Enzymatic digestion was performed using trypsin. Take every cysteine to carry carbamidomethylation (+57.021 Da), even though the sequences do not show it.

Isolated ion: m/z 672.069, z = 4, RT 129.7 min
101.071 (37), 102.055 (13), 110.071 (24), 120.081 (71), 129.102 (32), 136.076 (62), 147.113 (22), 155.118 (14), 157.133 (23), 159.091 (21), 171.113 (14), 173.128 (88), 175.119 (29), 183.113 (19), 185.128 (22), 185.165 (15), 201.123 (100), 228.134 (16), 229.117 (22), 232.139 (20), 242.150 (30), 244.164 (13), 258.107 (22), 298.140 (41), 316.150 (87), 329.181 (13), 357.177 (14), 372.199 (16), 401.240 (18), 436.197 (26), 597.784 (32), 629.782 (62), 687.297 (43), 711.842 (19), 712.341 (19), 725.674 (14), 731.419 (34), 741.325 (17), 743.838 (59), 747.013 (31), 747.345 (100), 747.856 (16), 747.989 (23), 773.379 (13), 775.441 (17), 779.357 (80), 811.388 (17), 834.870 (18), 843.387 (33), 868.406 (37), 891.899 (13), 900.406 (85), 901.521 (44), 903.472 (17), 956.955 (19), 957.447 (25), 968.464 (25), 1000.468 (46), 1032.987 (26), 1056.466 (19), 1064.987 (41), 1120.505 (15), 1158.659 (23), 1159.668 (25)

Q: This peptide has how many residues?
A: Number of residues: 23.

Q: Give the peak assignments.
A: {"b2": 201.123, "a2": 173.128, "b3": 316.150, "y15(2+)": 900.406, "y13(2+)": 779.357, "y10(2+)": 629.782, "y12(2+)": 743.838, "y17(2+)": 1000.468, "y11(2+)": 687.297, "y18(2+)": 1064.987, "b3-H2O": 298.140, "y15-CH4SO(2+)": 868.406, "imm Q": 101.071, "y14(2+)": 843.387, "y10-CH4SO(2+)": 597.784, "internal LQ": 242.150, "y1": 175.119, "y3": 436.197, "y18-CH4SO(2+)": 1032.987, "y17-CH4SO(2+)": 968.464, "imm H": 110.071, "internal AL-CO": 157.133, "internal AL": 185.128, "internal QE": 258.107, "internal DL": 229.117, "y12-CH4SO(2+) 13C": 712.341, "y16(2+)": 956.955, "y18-NH3(2+)": 1056.466, "y12-CH4SO(2+)": 711.842, "b2-H2O": 183.113, "y14-NH3(2+)": 834.870, "y14-CH4SO(2+)": 811.388, "y3-CH4SO": 372.199, "internal IN": 228.134, "y19-NH3(2+)": 1120.505, "internal DLQ": 357.177, "imm E": 102.055, "y15-NH3(2+)": 891.899}

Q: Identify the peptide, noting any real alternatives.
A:
#1 LSDLQESINQALDHVRDAEDM(+15.99)NR, probability 99%

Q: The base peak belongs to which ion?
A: It is b2 at m/z 201.123: the first 2 residues (LS), charge 1+.